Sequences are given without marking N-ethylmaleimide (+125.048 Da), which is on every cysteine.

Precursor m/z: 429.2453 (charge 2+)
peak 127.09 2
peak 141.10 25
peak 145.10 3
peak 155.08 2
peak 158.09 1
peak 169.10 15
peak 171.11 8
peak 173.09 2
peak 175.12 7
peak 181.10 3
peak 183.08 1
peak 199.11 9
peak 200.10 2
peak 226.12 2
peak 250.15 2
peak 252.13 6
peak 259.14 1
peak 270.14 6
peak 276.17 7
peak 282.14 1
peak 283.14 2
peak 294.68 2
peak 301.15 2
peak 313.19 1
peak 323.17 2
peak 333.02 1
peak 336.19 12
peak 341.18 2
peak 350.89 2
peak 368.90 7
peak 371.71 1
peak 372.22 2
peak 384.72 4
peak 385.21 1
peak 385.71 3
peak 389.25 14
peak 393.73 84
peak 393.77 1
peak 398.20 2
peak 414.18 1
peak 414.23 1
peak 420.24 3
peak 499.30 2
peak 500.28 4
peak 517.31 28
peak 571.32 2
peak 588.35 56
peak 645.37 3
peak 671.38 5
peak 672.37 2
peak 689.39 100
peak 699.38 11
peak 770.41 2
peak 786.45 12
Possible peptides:
1. APTAQLTR [0.99]
PTMs: none | Chemical formula: C36H64N12O12 | Precursor error: -0.7 ppm | Share of listed intensity explained: 92% | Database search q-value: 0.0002 | Precursor neutral mass: 856.476 Da | Order not fixed by the main ion series: none
Peaks accounted for:
141.10  a2
145.10  internal-TA-CO
155.08  internal-TA-H2O
158.09  y1-NH3
169.10  b2
171.11  internal-PT-CO
173.09  internal-TA
175.12  y1
181.10  internal-PT-H2O
199.11  internal-PT
200.10  internal-AQ
250.15  y4-H2O^2
252.13  b3-H2O
259.14  y2-NH3
270.14  b3
276.17  y2
283.14  internal-TAQ-H2O
294.68  y5^2
301.15  internal-TAQ
313.19  a4
323.17  b4-H2O
336.19  y6-H2O^2
341.18  b4
372.22  y3-NH3
384.72  y7-H2O^2
385.21  y7-NH3^2
389.25  y3
393.73  y7^2
398.20  internal-PTAQ
414.23  internal-TAQL
420.24  prec-H2O^2
499.30  y4-H2O
500.28  y4-NH3
517.31  y4
571.32  y5-NH3
588.35  y5
671.38  y6-H2O
672.37  y6-NH3
689.39  y6
786.45  y7

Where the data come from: The study's record names Yarrowia lipolytica and Rhodotorula toruloides. Experimental condition: strain: IFO0880; material: cells; method: label-free data-dependent acquisition, Orbitrap Fusion Lumos. The peptides result from digestion with trypsin. Fragmentation was carried out by HCD.